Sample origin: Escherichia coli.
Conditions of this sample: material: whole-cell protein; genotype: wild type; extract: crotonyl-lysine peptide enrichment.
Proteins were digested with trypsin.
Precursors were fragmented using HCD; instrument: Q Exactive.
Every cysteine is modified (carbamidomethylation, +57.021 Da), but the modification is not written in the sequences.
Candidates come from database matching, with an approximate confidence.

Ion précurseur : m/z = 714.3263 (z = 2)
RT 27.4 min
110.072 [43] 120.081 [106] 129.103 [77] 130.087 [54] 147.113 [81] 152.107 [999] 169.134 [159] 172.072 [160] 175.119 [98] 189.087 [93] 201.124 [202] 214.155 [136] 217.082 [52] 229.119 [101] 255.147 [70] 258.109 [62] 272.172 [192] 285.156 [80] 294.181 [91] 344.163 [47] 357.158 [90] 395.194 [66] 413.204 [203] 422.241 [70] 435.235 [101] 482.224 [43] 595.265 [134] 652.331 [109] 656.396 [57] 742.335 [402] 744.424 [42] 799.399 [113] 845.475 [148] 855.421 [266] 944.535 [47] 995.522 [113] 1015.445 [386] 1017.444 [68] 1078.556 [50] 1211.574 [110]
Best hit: SEK[Crotonyl]CIFCYPR (high, 99%)
Chemical formula: C63H94N16O18S2
Error: +0.5 ppm
Share of listed intensity explained: 43%
Cleavages seen: 8 of 9
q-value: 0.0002
Measured neutral mass: 1426.638 Da
Explained peaks: 120.081 F immonium; 175.119 y_1; 189.087 a_2; 217.082 b_2; 255.147 y_2-17; 272.172 y_2; 357.158 internal K[Crotonyl]C; 395.194 b_3-18; 413.204 b_3; 435.235 y_3; 595.265 y_4; 742.335 y_5; 855.421 y_6; 1015.445 y_7; 1211.574 y_8